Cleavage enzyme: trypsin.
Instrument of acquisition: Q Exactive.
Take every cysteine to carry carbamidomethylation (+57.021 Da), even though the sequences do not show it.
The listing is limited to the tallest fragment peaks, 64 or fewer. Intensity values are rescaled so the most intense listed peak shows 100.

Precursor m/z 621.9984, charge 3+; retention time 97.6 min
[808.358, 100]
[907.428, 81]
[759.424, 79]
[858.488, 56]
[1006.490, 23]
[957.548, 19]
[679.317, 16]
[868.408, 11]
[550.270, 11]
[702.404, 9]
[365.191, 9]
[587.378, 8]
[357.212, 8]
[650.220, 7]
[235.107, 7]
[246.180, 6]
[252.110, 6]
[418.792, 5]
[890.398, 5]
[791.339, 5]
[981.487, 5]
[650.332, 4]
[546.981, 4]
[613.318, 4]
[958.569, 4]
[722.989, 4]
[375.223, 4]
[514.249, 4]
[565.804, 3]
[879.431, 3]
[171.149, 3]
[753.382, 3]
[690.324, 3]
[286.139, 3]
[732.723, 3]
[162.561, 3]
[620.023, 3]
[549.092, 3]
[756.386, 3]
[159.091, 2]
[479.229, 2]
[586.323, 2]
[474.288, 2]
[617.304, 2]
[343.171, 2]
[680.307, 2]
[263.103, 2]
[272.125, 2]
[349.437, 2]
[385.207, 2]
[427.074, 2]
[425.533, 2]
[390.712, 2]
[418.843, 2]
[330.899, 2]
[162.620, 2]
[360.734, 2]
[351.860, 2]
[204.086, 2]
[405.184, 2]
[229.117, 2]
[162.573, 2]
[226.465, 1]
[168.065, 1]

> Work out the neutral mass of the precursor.
That works out to 1862.973 Da: (m/z − 1.00728) × 3.

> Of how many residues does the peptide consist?
Peptide length = 17 residues.

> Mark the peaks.
| m/z | ion |
|---|---|
| 246.180 | y2 |
| 375.223 | y3 |
| 474.288 | y4 |
| 587.378 | y5 |
| 702.404 | y6 |
| 759.424 | y7 |
| 858.488 | y8 |
| 957.548 | y9 |
| 252.110 | b2 |
| 365.191 | b3 |
| 479.229 | b4 |
| 550.270 | b5 |
| 679.317 | b6 |
| 808.358 | b7 |
| 907.428 | b8 |
| 1006.490 | b9 |
| 357.212 | y3-H2O |
| 791.339 | b7-NH3 |
| 890.398 | b8-NH3 |
| 879.431 | a8 |
| 229.117 | int. EV |
| 272.125 | int. VGD |
| 286.139 | int. GDL |
| 385.207 | int. VGDL |

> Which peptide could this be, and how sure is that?
NHINAEEVVVGDLVEVK
Confidence: 99%